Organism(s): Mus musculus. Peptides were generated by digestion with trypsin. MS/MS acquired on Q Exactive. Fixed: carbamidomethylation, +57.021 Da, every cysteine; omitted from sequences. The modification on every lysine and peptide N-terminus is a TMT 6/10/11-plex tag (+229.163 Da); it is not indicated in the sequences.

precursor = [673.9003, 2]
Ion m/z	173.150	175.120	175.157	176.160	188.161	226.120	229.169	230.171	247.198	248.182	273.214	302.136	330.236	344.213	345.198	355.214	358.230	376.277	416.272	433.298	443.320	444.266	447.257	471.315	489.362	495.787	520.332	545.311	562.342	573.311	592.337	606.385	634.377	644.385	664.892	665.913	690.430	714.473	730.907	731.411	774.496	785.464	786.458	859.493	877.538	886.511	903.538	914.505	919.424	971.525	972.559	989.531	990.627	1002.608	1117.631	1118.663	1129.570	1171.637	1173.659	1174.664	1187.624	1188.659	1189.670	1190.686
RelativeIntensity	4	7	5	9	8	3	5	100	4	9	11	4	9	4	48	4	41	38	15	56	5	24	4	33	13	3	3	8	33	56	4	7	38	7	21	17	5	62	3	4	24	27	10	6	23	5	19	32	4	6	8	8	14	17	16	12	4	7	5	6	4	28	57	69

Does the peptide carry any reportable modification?
No reportable modification.

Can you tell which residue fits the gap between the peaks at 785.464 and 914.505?
The gap amounts to 129.041; the matching residue is glutamate (E) at residue mass 129.043.

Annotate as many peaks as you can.
y1 +K 376.28, y2 +G 433.30, y3 +E 562.34, y5 +VL 774.50, y6 +E 903.54, y7 +V 1002.61, b1 +D 345.20, b2 +V 444.27, b3 +E 573.31, b5 +VL 785.46, b6 +E 914.51, b7 +G 971.53, y6-17 886.51, a2 416.27, a3 545.31, p-18^2 664.89, tag ion 230.17

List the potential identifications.
DVEVLEGK
Confidence in the match: 99%
Alternatives: none close

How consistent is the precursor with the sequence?
Compared with the calculated m/z (673.9002), the error amounts to +0.1 ppm.

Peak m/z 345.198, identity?
The m/z 345.198 peak is b1, meaning the first residue (D), charge 1+.